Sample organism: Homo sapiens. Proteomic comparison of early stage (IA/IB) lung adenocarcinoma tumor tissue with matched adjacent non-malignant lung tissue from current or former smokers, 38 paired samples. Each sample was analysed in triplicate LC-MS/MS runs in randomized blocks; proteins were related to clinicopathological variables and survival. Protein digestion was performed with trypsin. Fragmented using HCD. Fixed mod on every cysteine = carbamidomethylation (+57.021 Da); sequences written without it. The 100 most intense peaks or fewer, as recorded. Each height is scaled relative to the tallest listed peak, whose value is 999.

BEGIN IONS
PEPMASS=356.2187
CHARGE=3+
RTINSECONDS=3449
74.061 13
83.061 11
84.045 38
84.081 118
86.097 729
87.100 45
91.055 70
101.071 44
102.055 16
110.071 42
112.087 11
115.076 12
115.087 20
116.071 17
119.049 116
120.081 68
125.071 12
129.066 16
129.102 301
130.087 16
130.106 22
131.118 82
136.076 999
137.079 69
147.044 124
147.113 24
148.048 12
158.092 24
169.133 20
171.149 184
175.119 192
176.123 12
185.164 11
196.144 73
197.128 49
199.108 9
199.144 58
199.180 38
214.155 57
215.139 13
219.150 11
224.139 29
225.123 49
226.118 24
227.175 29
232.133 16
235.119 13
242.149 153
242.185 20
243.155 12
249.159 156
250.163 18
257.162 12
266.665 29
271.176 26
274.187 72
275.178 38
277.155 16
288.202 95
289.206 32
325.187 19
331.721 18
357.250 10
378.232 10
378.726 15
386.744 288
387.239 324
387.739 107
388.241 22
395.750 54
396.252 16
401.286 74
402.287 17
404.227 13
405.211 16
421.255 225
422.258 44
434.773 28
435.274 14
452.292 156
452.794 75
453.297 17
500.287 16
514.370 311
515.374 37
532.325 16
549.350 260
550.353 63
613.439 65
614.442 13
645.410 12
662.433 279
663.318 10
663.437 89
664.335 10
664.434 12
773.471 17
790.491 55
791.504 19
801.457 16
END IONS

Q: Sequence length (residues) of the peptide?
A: 8 residues.

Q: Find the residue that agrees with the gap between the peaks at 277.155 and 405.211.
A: The distance between the peaks is 128.056, which fits the residue mass of glutamine (Q), 128.059.

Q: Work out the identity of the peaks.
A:
y1+ +R 175.119
y2+ +V 274.187
y3+ +F 421.255
y4+ +K 549.350
y4++ 275.178
y5+ +I 662.433
y5++ 331.721
y6+ +Q 790.491
y6++ 395.750
y7++ +I 452.292
b2+ +YI 277.155
b3+ +Q 405.211
y1-NH3+ 158.092
y2-NH3+ 257.162
y3-NH3+ 404.227
y4-NH3+ 532.325
y4-NH3++ 266.665
y5-NH3+ 645.410
y6-NH3+ 773.471
y6-NH3++ 387.239
b4-H2O+ 500.287
a2+ 249.159
int. IQ-CO 214.155
int. IQ 242.149
int. IK 242.185
immonium Q-NH3 84.045
immonium K-NH3 84.081
immonium L/I 86.097
immonium Q 101.071
immonium R-NH3 112.087
immonium F 120.081
immonium Y 136.076
immonium L/I M+1 87.100
immonium Y M+1 137.079
y1+ M+1 176.123
int. IQ M+1 243.155
a2+ M+1 250.163
y6-NH3++ M+1 387.739
y6-NH3++ M+2 388.241
y6++ M+1 396.252
y3+ M+1 422.258
y7++ M+1 452.794
y7++ M+2 453.297
y4+ M+1 550.353
y5+ M+1 663.437
y5+ M+2 664.434

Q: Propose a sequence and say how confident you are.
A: YIQIKFVR
Estimated confidence: 99%

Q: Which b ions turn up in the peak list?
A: b2 and b3.